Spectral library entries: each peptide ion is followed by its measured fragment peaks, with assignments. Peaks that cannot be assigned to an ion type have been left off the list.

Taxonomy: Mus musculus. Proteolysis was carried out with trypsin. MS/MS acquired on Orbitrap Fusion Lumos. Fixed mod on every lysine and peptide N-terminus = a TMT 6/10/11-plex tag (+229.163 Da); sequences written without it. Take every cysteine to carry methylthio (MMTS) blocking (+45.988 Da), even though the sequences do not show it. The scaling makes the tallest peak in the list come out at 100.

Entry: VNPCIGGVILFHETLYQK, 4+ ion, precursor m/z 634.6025
110.071 / 9 imm H, 120.080 / 9 imm F, 136.075 / 17 imm Y,
214.118 / 4 int(GGV), 230.170 / 15 cleaved tag, 267.108 / 8 int(HE),
285.134 / 7 int(FH), 327.202 / 11 int(IGGV), 329.238 / 9 b1,
376.275 / 37 y1, 398.219 / 4 int(LFH), 414.177 / 5 int(FHE),
415.286 / 3 a2, 443.281 / 100 b2, 487.307 / 9 y2-NH3,
504.334 / 35 y2, 540.334 / 5 b3, 565.311 / 4 y7-H2O^2,
574.318 / 15 y7^2, 647.853 / 7 y8^2, 661.336 / 12 a4,
667.397 / 34 y3, 689.331 / 55 b4, 704.395 / 7 y9^2,
760.938 / 5 y10^2, 761.439 / 9 y10^2 M+1, 780.481 / 11 y4,
802.415 / 6 b5, 838.981 / 5 y12^2, 859.434 / 5 b6,
867.492 / 15 y13^2, 869.453 / 7 b14-H2O^2, 878.459 / 6 b14^2,
881.528 / 25 y5, 916.457 / 22 b7, 924.033 / 4 y14^2,
1010.570 / 25 y6, 1015.526 / 9 b8, 1128.608 / 3 b9,
1147.630 / 15 y7, 1294.697 / 7 y8, 1407.782 / 4 y9
Estimated probability: 99%

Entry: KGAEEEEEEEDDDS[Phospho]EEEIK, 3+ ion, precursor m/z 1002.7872
230.170 / 93 cleaved tag, 241.082 / 10 int(EE-H2O), 259.092 / 12 int(EE),
376.276 / 100 y1, 422.768 / 23 b4^2, 487.290 / 16 b5^2,
489.360 / 43 y2, 551.810 / 29 b6^2, 587.428 / 13 b1,
616.332 / 50 b7^2, 618.402 / 30 y3, 680.853 / 41 b8^2,
729.431 / 9 y4-H2O, 745.374 / 18 b9^2, 747.444 / 24 y4,
867.411 / 21 b11^2, 876.482 / 14 y5, 945.508 / 24 y6-H3PO4,
970.125 / 13 prec-H3PO4^3, 973.429 / 11 b13-H2O^2, 973.568 / 15 b5,
982.437 / 14 b13^2, 997.117 / 13 prec-NH3^3, 1060.535 / 29 y7-H3PO4,
1175.555 / 12 y8-H3PO4, 1231.657 / 11 b7
Estimated probability: 99%

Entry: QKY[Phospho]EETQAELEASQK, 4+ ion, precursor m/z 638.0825
102.055 / 20 imm E, 201.087 / 9 int(AE), 230.170 / 31 cleaved tag,
231.097 / 6 int(ET), 241.082 / 17 int(EE-H2O), 243.134 / 11 int(EL),
259.092 / 14 int(EE), 358.247 / 10 b2^2, 376.275 / 62 y1,
487.307 / 15 y2-NH3, 504.334 / 28 y2, 544.283 / 10 b4^2,
591.366 / 51 y3, 608.804 / 22 b5^2, 644.392 / 8 y4-H2O,
650.322 / 16 b6-H2O^2, 659.328 / 13 b6^2, 662.403 / 34 y4,
714.351 / 19 b7-H2O^2, 723.357 / 52 b7^2, 758.875 / 51 b8^2,
773.435 / 9 y5-H2O, 791.446 / 17 y5, 814.390 / 6 b9-H2O^2,
814.888 / 10 b9-NH3^2, 823.396 / 100 b9^2, 879.938 / 14 b10^2,
944.458 / 9 b11^2
Estimated probability: 99%

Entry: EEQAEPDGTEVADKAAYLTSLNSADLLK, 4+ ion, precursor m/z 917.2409
136.076 / 11 imm Y, 201.123 / 6 int(SL), 202.082 / 8 int(NS),
213.087 / 6 int(PD), 230.170 / 36 cleaved tag, 270.108 / 6 int(PDG),
274.103 / 5 int(DGT), 359.213 / 6 b1, 376.276 / 100 y1,
488.255 / 9 b2, 489.360 / 85 y2, 500.199 / 11 int(PDGTE),
544.329 / 12 int(ADK), 602.444 / 44 y3, 615.366 / 14 int(ADKA),
616.314 / 12 b3, 687.351 / 17 b4, 717.471 / 56 y4,
788.398 / 7 a5, 788.508 / 28 y5, 816.393 / 81 b5,
875.540 / 22 y6, 971.570 / 6 y7-H2O, 972.558 / 10 y7-NH3,
979.490 / 9 b14^2, 989.582 / 34 y7, 1015.009 / 9 b15^2,
1028.472 / 13 b7, 1042.020 / 5 b16-NH3^2, 1050.528 / 18 b16^2,
1132.059 / 10 b17^2, 1189.698 / 6 y9, 1274.134 / 10 b20-NH3^2
Estimated probability: 99%

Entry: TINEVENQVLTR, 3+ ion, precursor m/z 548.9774
102.055 / 9 imm E, 175.119 / 12 y1, 226.082 / 11 int(NE-H2O),
230.170 / 16 cleaved tag, 243.109 / 6 int(NQ), 244.093 / 4 int(NE),
259.140 / 5 y2-NH3, 276.166 / 11 y2, 303.223 / 2 a1,
331.218 / 12 b1, 342.177 / 3 int(NQV), 354.141 / 4 int(ENQ-H2O),
372.151 / 3 int(ENQ), 372.224 / 3 y3-NH3, 389.251 / 28 y3,
416.308 / 3 a2, 444.302 / 21 b2, 488.319 / 25 y4,
530.350 / 3 a3, 558.345 / 40 b3, 598.368 / 2 y5-H2O,
599.352 / 6 y5-NH3, 616.378 / 12 y5, 659.393 / 26 a4,
670.361 / 3 b4-NH3, 687.388 / 100 b4, 713.394 / 5 y6-NH3,
730.421 / 31 y6, 758.462 / 5 a5, 768.444 / 2 b5-H2O,
786.457 / 19 b5, 841.452 / 8 y7-H2O, 842.438 / 13 y7-NH3,
859.463 / 45 y7, 915.499 / 12 b6, 958.533 / 4 y8,
1029.542 / 4 b7
Estimated probability: 99%

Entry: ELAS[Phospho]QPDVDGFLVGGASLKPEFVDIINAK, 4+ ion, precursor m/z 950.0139
120.081 / 33 imm F, 230.170 / 48 cleaved tag, 312.155 / 8 int(PDV),
359.213 / 7 b1, 374.171 / 6 int(PEF), 376.276 / 35 y1,
427.182 / 14 int(PDVD), 447.313 / 44 y2, 472.296 / 6 b2,
484.204 / 17 int(PDVDG), 543.334 / 12 b3, 558.381 / 8 int(SLK),
561.355 / 12 y3, 588.266 / 8 int(PEFVD), 612.356 / 10 b4-H3PO4,
674.440 / 8 y4, 740.414 / 100 b5-H3PO4, 838.391 / 12 b5,
945.519 / 6 prec-H2O^4, 952.493 / 19 b7-H3PO4, 1050.470 / 14 b7,
1051.561 / 10 b8-H3PO4, 1059.120 / 18 y16^2, 1108.656 / 10 y17^2,
1109.152 / 23 y17^2 M+1, 1149.539 / 8 b8, 1166.588 / 7 b9-H3PO4,
1223.608 / 11 b10-H3PO4, 1321.585 / 11 b10, 1374.781 / 8 y10
Estimated probability: 99%